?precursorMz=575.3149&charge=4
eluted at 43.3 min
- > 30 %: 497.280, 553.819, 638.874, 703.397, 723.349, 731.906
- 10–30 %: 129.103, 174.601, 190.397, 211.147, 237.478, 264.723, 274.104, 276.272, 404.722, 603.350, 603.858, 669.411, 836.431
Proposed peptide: IADHATNIGEAVIYLVTGERR (0.90)
Theoretical neutral mass: 2297.2128 Da
Matched peaks:
- 497.280: y8(2+)
- 553.819: y9(2+)
- 603.350: y10(2+)
- 638.874: y11(2+)
- 703.397: y12(2+)
- 723.349: b7
- 731.906: y13(2+)
- 836.431: b8

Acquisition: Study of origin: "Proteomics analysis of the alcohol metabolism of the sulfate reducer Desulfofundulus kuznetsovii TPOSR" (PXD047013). Sample organism: Desulfofundulus sp. TPOSR. The protease here was trypsin. Mass spectrometer Orbitrap Exploris 480, fragmentation HCD.